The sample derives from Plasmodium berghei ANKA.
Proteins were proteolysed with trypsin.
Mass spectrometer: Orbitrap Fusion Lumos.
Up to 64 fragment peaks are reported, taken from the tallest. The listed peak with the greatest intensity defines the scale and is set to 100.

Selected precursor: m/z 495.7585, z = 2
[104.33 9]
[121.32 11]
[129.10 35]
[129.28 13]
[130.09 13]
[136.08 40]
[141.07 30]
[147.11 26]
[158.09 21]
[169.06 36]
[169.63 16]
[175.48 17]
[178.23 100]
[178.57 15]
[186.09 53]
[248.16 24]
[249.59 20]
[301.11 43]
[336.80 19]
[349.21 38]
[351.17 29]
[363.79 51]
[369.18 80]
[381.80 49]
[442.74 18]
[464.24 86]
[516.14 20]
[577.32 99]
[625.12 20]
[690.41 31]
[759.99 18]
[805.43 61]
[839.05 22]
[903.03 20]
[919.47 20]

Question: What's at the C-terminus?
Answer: Lysine, K.

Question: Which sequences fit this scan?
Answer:
1) ANDLIDTTK [confident, 99%]

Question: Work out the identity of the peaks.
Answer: 147.11 = y1 +K; 248.16 = y2 +T; 349.21 = y3 +T; 464.24 = y4 +D; 577.32 = y5 +I; 690.41 = y6 +L; 805.43 = y7 +D; 186.09 = b2 +AN; 301.11 = b3 +D; 129.10 = y1-H2O; 130.09 = y1-NH3; 169.06 = b2-NH3; 158.09 = a2

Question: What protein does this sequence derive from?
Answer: LCCL domain-containing protein (PBANKA_1035200, A0A509ANB6), residues 286 to 294.

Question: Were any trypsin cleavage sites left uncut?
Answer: No missed sites.